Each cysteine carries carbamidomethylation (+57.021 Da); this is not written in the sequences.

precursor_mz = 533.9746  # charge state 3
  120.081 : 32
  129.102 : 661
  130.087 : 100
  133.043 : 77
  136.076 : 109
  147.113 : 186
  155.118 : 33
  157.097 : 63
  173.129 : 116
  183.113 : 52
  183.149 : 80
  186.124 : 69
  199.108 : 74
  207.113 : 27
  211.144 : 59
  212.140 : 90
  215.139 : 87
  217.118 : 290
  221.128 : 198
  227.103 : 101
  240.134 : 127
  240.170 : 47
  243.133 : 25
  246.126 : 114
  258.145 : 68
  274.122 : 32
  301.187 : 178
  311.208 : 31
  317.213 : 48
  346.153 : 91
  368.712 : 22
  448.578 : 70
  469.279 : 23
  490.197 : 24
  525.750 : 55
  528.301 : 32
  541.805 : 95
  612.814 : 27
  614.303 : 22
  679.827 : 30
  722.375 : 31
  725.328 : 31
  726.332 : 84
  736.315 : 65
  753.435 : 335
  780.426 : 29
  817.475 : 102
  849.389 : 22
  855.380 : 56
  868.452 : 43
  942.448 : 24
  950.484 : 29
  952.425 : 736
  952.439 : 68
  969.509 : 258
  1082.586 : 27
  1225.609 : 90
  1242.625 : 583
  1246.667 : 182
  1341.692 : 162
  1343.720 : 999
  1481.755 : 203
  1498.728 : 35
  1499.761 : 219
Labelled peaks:
imm F	120.081
b2++	129.102
y1-NH3+	130.087
y1+	147.113
b2-NH3+	240.170
y12+++	448.578
precursor-NH3+++	528.301
y8+	950.484
y11+	1246.667
y12+	1343.720
Peptide: KKPPAKEDFLEGLK, good
Formula: C74H122N18O21
Calculated mass: 1598.9032 Da
Error: -0.8 ppm
Explained intensity: 29%
Cleavages seen: 4 of 13
From protein: EF-hand domain-containing protein (NEMVEDRAFT_v1g160634, A7RMQ2)
Organism: Nematostella vectensis
Neutral mass: 1598.902 Da
Residues the ladder does not order: P4-K6, E7-L13

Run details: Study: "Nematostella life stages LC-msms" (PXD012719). The sample comes from Nematostella vectensis. Protein cleavage by trypsin. Instrument: Q Exactive. The software merged each recognised isotope cluster into one peak at charge 1.